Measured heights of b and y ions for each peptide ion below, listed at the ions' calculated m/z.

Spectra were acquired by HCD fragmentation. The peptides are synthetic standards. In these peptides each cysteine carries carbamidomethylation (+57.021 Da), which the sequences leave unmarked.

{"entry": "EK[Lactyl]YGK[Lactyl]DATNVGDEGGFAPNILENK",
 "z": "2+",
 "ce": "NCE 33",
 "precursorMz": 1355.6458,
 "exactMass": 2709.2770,
 "data": [[147.113,432,"y1"],[261.156,1904,"y2"],[330.166,2649,"b2"],[390.198,1404,"y3"],[493.229,859,"b3"],[503.282,2869,"y4"],[550.251,305,"b4"],[616.366,983,"y5"],[730.409,509,"y6"],[750.367,700,"b5"],[827.462,10000,"y7"],[865.394,426,"b6"],[898.499,3010,"y8"],[936.431,534,"b7"],[1045.568,403,"y9"],[1102.589,701,"y10"],[1159.611,1448,"y11"],[1250.590,668,"b10"],[1288.653,662,"y12"],[1460.702,3398,"y14"],[1559.770,1077,"y15"],[1673.813,437,"y16"],[1774.861,508,"y17"]]}

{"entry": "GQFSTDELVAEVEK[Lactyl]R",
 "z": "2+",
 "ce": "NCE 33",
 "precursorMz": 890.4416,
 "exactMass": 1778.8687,
 "data": [[175.119,1924,"y1"],[186.087,5874,"b2"],[333.156,1214,"b3"],[375.235,3064,"y2"],[420.188,511,"b4"],[504.278,1973,"y3"],[603.346,3071,"y4"],[732.389,3000,"y5"],[803.426,10000,"y6"],[902.494,7861,"y7"],[1015.578,5107,"y8"],[1144.621,3220,"y9"],[1259.648,4004,"y10"],[1360.695,3452,"y11"],[1447.728,4663,"y12"],[1594.796,2216,"y13"]]}

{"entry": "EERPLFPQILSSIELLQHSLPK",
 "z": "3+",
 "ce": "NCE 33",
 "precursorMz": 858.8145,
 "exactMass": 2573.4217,
 "data": [[147.113,2305,"y1"],[244.166,5957,"y2"],[357.250,649,"y3"],[415.194,1031,"b3"],[435.229,1041,"b7++"],[444.282,1199,"y4"],[499.259,2900,"b8++"],[555.801,3455,"b9++"],[581.341,2593,"y5"],[612.343,1362,"b10++"],[625.330,1641,"b5"],[709.399,1831,"y6"],[772.399,10000,"b6"],[820.438,1163,"b14++"],[822.483,1630,"y7"],[869.452,623,"b7"],[933.522,1031,"b16++"],[935.567,2551,"y8"],[997.510,9849,"b8"],[1064.610,3030,"y9"],[1109.597,1481,"b19++"],[1110.594,6045,"b9"],[1177.694,1083,"y10"],[1223.678,2360,"b10"],[1264.726,2283,"y11"],[1310.710,918,"b11"],[1351.758,3848,"y12"],[1397.742,799,"b12"],[1464.842,1719,"y13"]]}

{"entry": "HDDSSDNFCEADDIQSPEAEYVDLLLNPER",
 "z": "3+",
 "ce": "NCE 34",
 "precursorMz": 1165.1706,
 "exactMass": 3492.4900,
 "data": [[175.119,4124,"y1"],[201.111,480,"y3++"],[253.093,1216,"b2"],[304.162,825,"y2"],[368.120,1240,"b3"],[401.214,10000,"y3"],[455.152,927,"b4"],[459.665,758,"b8++"],[515.257,7681,"y4"],[542.184,717,"b5"],[628.341,5347,"y5"],[657.211,2983,"b6"],[741.425,4089,"y6"],[771.254,3628,"b7"],[854.509,5303,"y7"],[918.322,4980,"b8"],[969.536,7095,"y8"],[1068.605,5562,"y9"],[1078.353,2842,"b9"],[1207.396,3647,"b10"],[1231.668,5610,"y10"],[1278.433,1918,"b11"],[1360.711,3501,"y11"],[1393.460,1331,"b12"],[1431.748,3584,"y12"],[1508.487,4883,"b13"],[1560.790,987,"y13"],[1621.571,1843,"b14"],[1657.843,7163,"y14"],[1744.875,2344,"y15"],[1749.629,1399,"b15"],[1836.661,1000,"b16"],[1872.934,1070,"y16"]]}

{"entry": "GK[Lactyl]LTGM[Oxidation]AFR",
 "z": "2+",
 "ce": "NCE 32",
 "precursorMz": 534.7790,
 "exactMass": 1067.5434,
 "data": [[175.119,3176,"y1"],[258.145,10000,"b2"],[270.634,28,"y4++"],[322.187,582,"y2"],[349.668,72,"y6++"],[371.229,1687,"b3"],[393.224,662,"y3"],[406.210,303,"y7++"],[472.277,337,"b4"],[506.268,229,"y8++"],[529.298,18,"b5"],[540.260,450,"y4"],[597.281,1802,"y5"],[698.329,5576,"y6"],[811.413,5864,"y7"]]}

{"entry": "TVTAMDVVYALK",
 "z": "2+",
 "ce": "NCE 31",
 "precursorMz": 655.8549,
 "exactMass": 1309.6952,
 "data": [[147.113,1533,"y1"],[201.123,10000,"b2"],[260.197,1029,"y2"],[302.171,1750,"b3"],[331.234,1663,"y3"],[373.208,561,"b4"],[469.754,384,"y8++"],[494.297,3281,"y4"],[593.366,1492,"y5"],[692.434,1650,"y6"],[718.344,151,"b7"],[807.461,3025,"y7"],[817.412,138,"b8"],[938.502,2769,"y8"],[1009.539,915,"y9"],[1110.586,1151,"y10"]]}

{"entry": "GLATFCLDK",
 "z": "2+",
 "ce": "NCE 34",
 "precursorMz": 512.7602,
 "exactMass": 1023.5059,
 "data": [[147.113,2321,"y1"],[171.113,10000,"b2"],[242.150,1724,"b3"],[262.140,3171,"y2"],[341.665,306,"y5++"],[343.198,193,"b4"],[375.224,2554,"y3"],[427.707,243,"y7++"],[484.250,296,"y8++"],[535.254,4802,"y4"],[682.323,5596,"y5"],[783.371,6167,"y6"],[854.408,9009,"y7"]]}

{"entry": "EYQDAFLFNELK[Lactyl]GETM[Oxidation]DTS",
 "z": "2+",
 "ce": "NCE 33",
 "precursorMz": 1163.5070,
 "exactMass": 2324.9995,
 "data": [[207.098,2292,"y2"],[293.113,4973,"b2"],[421.172,4963,"b3"],[469.160,6387,"y4"],[536.199,3037,"b4"],[570.208,10000,"y5"],[607.236,9609,"b5"],[754.304,9604,"b6"],[756.272,3821,"y7"],[867.388,7295,"b7"],[956.388,7461,"y8"]]}

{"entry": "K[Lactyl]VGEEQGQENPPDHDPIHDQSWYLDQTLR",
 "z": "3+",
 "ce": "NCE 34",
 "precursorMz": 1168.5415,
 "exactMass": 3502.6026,
 "data": [[175.119,4106,"y1"],[300.192,1974,"b2"],[357.213,2690,"b3"],[517.309,7793,"y4"],[745.420,2476,"y6"],[781.373,4082,"y12++"],[886.442,4153,"y14++"],[908.484,2676,"y7"],[1167.051,10000,"y19++"],[1181.595,2166,"y9"],[1309.654,2905,"y10"],[1424.680,6489,"y11"],[1602.716,1935,"y27++"],[1771.876,4829,"y14"]]}